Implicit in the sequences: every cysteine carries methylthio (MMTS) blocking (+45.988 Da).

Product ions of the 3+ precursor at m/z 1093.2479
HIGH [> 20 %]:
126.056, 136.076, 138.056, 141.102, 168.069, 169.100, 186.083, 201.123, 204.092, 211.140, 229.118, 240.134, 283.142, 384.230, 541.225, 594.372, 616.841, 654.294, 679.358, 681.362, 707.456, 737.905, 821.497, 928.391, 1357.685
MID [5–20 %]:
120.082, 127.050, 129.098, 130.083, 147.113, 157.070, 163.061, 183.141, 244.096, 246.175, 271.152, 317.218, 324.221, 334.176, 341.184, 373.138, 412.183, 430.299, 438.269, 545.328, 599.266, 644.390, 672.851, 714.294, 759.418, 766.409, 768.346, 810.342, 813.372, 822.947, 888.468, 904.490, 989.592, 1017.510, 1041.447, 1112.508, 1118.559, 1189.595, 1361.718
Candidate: NRLPIINPANEEIIGYIPAATEEDVDIAVK
Reliability: very high
Next best: none close
Calculated monoisotopic mass: 3276.7242 Da | Mass error: -0.7 ppm | Explained intensity: 54% | Bond coverage: 19 of 29
Fragment ions:
* 147.113 = y1
* 317.218 = y3
* 430.299 = y4
* 545.328 = y5
* 759.418 = y7
* 888.468 = y8
* 1017.510 = y9
* 1118.559 = y10
* 1189.595 = y11
* 1357.685 = y13
* 271.152 = b2
* 594.372 = b5
* 707.456 = b6
* 821.497 = b7
* 989.592 = b9
* 616.841 = b11²⁺
* 1361.718 = b12
* 681.362 = b12²⁺
* 737.905 = b13²⁺
* 904.490 = b16²⁺
* 672.851 = b12-NH3²⁺
* 201.123 = int(DI-CO)
* 229.118 = int(DI)
* 240.134 = int(PAA)
* 283.142 = int(NPA)
* 334.176 = int(IGY)
* 341.184 = int(PAAT)
* 373.138 = int(NEE)
* 412.183 = int(PANE)
* 438.269 = int(PIIN)
* 541.225 = int(PANEE)
* 599.266 = int(PAATEE)
* 136.076 = imm(Y)

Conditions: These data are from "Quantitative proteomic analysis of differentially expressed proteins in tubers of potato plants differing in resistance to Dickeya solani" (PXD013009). Origin (species): Solanum tuberosum. The digest was prepared with trypsin. Mass spectrometer: Q Exactive.